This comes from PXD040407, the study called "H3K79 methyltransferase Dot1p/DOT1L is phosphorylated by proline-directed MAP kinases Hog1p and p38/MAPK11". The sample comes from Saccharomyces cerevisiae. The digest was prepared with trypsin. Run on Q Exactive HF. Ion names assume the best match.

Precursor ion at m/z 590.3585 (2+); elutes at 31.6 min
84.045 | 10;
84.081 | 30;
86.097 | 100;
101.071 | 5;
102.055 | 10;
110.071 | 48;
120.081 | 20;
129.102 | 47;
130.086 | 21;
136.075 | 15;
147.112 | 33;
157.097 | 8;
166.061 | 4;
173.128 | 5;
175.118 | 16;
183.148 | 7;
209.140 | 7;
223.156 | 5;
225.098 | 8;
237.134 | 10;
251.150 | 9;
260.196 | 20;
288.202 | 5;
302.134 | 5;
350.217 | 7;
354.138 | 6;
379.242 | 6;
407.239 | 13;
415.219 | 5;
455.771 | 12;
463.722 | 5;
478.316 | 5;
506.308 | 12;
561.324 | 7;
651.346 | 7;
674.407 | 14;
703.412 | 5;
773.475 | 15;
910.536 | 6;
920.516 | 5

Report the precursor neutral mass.
Result 1178.702 Da; calc: (m/z − 1.00728) × 2.

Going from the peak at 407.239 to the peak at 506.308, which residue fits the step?
The match is valine (V): gap 99.069, residue mass 99.068.

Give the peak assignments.
immonium E-H2O at 84.045, immonium K-NH3 at 84.081, immonium L/I at 86.097, immonium E at 102.055, immonium H at 110.071, a(2) at 129.102, y(1)-NH3 at 130.086, y(1) at 147.112, b(2) at 157.097, internal HV-CO at 209.140, internal IH-CO at 223.156, internal HV at 237.134, internal IH at 251.150, y(2) at 260.196, internal TAE at 302.134, internal VIH at 350.217, a(4) at 379.242, b(4) at 407.239, internal ITAE at 415.219, y(8)++ at 455.771, a(5) at 478.316, b(5) at 506.308, y(5) at 561.324, y(6) at 674.407, y(7) at 773.475, y(8) at 910.536, b(9) at 920.516

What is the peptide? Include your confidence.
GVIHVITAELK, secure

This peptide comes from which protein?
Morphogenesis-related protein MSB1 (MSB1, P21339), residues 76 to 86.